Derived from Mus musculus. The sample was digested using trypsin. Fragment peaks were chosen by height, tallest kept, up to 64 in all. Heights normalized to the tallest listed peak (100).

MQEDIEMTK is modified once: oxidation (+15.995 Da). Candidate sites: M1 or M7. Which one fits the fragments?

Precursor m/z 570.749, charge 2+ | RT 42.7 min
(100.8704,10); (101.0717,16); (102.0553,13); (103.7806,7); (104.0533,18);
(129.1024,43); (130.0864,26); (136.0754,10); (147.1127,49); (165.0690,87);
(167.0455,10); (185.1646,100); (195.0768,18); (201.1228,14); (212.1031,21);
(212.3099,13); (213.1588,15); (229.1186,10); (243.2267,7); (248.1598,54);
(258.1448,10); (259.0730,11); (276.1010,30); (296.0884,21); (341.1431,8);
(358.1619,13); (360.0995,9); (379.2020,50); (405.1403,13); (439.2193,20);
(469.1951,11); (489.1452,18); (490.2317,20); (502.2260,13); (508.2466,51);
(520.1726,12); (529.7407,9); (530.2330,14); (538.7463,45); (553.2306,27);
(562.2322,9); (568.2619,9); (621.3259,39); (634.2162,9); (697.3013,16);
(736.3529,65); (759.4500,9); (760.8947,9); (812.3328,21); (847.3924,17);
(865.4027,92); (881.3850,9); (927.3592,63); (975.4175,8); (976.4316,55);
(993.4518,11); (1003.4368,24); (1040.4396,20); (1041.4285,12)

Judged by y(4) at 508.2466, y(6) at 736.3529 and y(7) at 865.4027, the fit is to M1 and not to M7. The modification is assigned to M1: M(ox)QEDIEMTK.

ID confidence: near certain
Fragment matches: 147.1127 -> y(1), 248.1598 -> y(2), 379.2020 -> y(3), 508.2466 -> y(4), 621.3259 -> y(5), 736.3529 -> y(6), 865.4027 -> y(7), 993.4518 -> y(8), 276.1010 -> b(2), 405.1403 -> b(3), 520.1726 -> b(4), 129.1024 -> y(1)-H2O, 130.0864 -> y(1)-NH3, 490.2317 -> y(4)-H2O, 847.3924 -> y(7)-H2O, 976.4316 -> y(8)-NH3, 212.1031 -> b(2)-CH4SO, 259.0730 -> b(2)-NH3, 341.1431 -> b(3)-CH4SO, 538.7463 -> parent-CH4SO^2+, 562.2322 -> parent-NH3^2+, 201.1228 -> internal DI-CO, 229.1186 -> internal DI, 358.1619 -> internal EDI, 101.0717 -> Imm-Q, 102.0553 -> Imm-E, 104.0533 -> Imm-M